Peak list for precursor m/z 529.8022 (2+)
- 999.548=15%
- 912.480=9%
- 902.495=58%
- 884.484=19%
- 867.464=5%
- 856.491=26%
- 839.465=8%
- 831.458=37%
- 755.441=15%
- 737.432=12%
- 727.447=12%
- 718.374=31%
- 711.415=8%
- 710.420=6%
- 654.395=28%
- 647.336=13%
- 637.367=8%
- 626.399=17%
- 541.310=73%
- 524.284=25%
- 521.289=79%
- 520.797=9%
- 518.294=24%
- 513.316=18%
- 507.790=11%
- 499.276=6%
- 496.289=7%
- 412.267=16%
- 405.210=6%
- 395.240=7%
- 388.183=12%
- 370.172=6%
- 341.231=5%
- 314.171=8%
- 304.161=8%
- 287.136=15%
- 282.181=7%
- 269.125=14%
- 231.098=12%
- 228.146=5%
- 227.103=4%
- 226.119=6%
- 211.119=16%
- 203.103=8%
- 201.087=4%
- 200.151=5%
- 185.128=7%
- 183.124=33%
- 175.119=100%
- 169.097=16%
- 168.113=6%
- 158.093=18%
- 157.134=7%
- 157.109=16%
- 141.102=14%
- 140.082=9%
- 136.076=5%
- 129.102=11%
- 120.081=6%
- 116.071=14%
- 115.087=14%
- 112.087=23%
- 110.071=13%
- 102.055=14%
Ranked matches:
* RALAELTER, probability 99%
Elemental formula: C44H79N15O15; Calculated mass: 1057.5880 Da; Precursor mass error: +1.7 ppm; Intensity explained: 77%; Cleavages seen: 8 of 8; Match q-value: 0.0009; Observed mass: 1057.590 Da; Order not shown by the fragments: none
Matched peaks: y1 175.119, prec-17^2+ 521.289, b5 541.310, y8 902.495, y7 831.458, y6 718.374, b6 654.395, a8 856.491, b5-17 524.284, y4 518.294, immonium R-17 112.087, b8 884.484, y1-17 158.093, a5 513.316, a6 626.399, b2-17 211.119, y1-18 157.109, b4 412.267, b7 755.441, y2-17 287.136, immonium E 102.055, y5 647.336, a7 727.447, b7-18 737.432, y3-17 388.183, internal-TE 231.098, prec-18^2+ 520.797, b6-17 637.367, internal-TE-28 203.103, internal-LAE 314.171, y2 304.161, internal-AL-28 157.134, internal-AL 185.128, b4-17 395.240, y3 405.210, b8-17 867.464, a2 200.151, b3 341.231, b2 228.146, internal-AE 201.087

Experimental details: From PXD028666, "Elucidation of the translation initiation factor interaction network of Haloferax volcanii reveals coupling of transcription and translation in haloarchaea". The sample material stems from Haloferax volcanii. Sample conditions: material: cytoplasmic extract, nickel affinity eluate; extract: His6-tag co-affinity isolation, tryptic digest. Digestion protease: trypsin. Recorded with HCD fragmentation (instrument: LTQ Orbitrap Velos).